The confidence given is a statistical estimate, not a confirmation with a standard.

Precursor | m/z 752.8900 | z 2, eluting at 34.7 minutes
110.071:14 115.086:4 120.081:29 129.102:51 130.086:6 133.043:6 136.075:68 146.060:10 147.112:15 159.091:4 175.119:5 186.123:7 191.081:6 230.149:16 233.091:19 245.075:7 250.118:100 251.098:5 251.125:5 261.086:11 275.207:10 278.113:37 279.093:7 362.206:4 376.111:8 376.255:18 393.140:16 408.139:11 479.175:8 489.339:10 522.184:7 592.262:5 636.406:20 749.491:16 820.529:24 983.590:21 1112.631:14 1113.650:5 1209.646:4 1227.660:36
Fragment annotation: 147.11 = y1 +K | 275.21 = y2 +K | 376.26 = y3 +T | 489.34 = y4 +L | 636.41 = y5 +F | 749.49 = y6 +I | 820.53 = y7 +A | 983.59 = y8 +Y | 1112.63 = y9 +E | 1227.66 = y10 +D | 278.11 = b2 +NY | 393.14 = b3 +D | 522.18 = b4 +E | 129.10 = y1-H2O | 130.09 = y1-NH3 | 1209.65 = y10-H2O | 261.09 = b2-NH3 | 376.11 = b3-NH3 | 250.12 = a2 | 230.15 = int TK | 245.08 = int DE | 362.21 = int FLT | 408.14 = int YDE | 479.18 = int DEYA | 120.08 = Imm-F | 136.08 = Imm-Y
Possible identities: {"NYDEYAIFLTKK": "99%"}
Chemical formula: C71H105N15O21; Calculated mass: 1503.7609 Da; Intensity explained: 85%; Backbone bonds with an ion: 10 of 11; Order not fixed by the main ion series: N1-Y2

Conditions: Source organism: Homo sapiens. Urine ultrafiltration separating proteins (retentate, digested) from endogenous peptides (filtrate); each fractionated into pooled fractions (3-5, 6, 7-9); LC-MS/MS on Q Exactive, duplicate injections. Ions fragmented via HCD.